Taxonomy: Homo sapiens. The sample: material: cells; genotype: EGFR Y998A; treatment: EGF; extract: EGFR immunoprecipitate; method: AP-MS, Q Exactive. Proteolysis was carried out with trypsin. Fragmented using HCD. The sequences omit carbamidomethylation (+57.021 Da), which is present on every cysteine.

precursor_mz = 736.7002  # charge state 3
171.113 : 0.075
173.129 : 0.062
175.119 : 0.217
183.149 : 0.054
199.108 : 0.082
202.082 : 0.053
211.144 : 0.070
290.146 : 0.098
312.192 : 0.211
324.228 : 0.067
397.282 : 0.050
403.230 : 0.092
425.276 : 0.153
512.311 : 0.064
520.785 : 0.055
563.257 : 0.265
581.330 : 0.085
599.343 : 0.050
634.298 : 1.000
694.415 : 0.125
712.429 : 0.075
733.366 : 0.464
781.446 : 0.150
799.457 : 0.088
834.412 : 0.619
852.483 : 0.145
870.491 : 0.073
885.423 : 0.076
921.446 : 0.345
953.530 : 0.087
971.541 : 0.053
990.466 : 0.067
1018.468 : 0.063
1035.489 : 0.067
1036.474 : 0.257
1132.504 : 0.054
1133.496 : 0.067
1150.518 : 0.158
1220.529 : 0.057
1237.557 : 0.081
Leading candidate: TPLLSSLSATSNN(+0.98)STVACIDR
Chance of being right: 55%
Other contenders: TPLLSSLSATSN(+0.98)NSTVACIDR (prob. 45%)
Precursor neutral mass: 2207.079 Da
Fragment matches under the best match: 175.12 [y1] | 290.15 [y2] | 403.23 [y3] | 563.26 [y4] | 634.30 [y5] | 733.37 [y6] | 834.41 [y7] | 921.45 [y8] | 1036.47 [y9] | 1150.52 [y10] | 1237.56 [y11] | 199.11 [b2] | 312.19 [b3] | 425.28 [b4] | 512.31 [b5] | 599.34 [b6] | 712.43 [b7] | 799.46 [b8] | 870.49 [b9] | 971.54 [b10] | 1018.47 [y9-H2O] | 1132.50 [y10-H2O] | 1133.50 [y10-NH3] | 1220.53 [y11-NH3] | 581.33 [b6-H2O] | 694.42 [b7-H2O] | 781.45 [b8-H2O] | 852.48 [b9-H2O] | 953.53 [b10-H2O] | 171.11 [a2] | 397.28 [a4] | 183.15 [internal PL-CO] | 202.08 [internal SN] | 211.14 [internal PL] | 324.23 [internal PLL]